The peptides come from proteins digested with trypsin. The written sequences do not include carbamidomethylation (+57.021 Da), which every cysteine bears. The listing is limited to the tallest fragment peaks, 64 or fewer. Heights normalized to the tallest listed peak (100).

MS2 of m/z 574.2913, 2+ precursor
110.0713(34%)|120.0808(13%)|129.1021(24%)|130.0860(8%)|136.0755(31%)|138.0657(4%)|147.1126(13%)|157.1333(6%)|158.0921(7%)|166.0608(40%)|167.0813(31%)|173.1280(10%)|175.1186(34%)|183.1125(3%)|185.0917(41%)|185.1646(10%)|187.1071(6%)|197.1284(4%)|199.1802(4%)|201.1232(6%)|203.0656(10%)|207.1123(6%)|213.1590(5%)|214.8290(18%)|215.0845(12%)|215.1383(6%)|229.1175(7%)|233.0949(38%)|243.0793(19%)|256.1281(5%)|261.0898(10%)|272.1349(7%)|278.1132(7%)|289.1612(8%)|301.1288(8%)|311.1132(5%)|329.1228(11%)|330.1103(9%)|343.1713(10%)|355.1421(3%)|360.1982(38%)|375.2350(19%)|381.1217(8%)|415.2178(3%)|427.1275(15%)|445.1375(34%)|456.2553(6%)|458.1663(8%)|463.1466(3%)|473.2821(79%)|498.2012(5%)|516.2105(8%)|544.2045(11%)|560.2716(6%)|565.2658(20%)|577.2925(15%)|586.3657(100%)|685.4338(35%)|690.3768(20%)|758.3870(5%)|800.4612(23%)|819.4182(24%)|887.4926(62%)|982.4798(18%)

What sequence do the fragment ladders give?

Converting the precursor at m/z 574.2913 (2+) to neutral mass gives 1146.568 Da.

y ladder from the C-terminus, baseline water + proton = 19.018:
y1 175.1186: +156.1008 = R
y2 289.1612: +114.0426 = N
y3 360.1982: +71.0370 = A
y4 473.2821: +113.0839 = L/I
y5 586.3657: +113.0836 = L/I
y6 685.4338: +99.0681 = V
y7 800.4612: +115.0274 = D
y8 887.4926: +87.0314 = S
Subtract the last y ion from the whole peptide (MH+): 260.08 = a gap that could be E + M

b ladder, read from the N-terminal end, beginning with a proton (1.007):
b2 261.0898: +260.0825 = a gap that could be E + M
b4 463.1466: +202.0568 = a gap that could be D + S

Putting the steps together: <260.0825>SDVLLANR. This is not a full sequence. Each L may be isoleucine.

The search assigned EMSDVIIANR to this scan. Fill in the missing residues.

The gap of 260.0825 is EM, calculated 260.083.
Peptide mass: 1146.570 Da (calculated).

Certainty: 0.99
Peak identities:
| m/z | ion |
|---|---|
| 158.0921 | y1-NH3 |
| 175.1186 | y1 |
| 185.1646 | int(VI-CO) |
| 203.0656 | int(SD) |
| 213.1590 | int(VI) |
| 233.0949 | a2 |
| 243.0793 | b2-H2O |
| 261.0898 | b2 |
| 272.1349 | y2-NH3 |
| 289.1612 | y2 |
| 330.1103 | b3-H2O |
| 343.1713 | y3-NH3 |
| 360.1982 | y3 |
| 415.2178 | int(SDVI) |
| 445.1375 | b4-H2O |
| 456.2553 | y4-NH3 |
| 463.1466 | b4 |
| 473.2821 | y4 |
| 544.2045 | b5-H2O |
| 586.3657 | y5 |
| 685.4338 | y6 |
| 800.4612 | y7 |
| 887.4926 | y8 |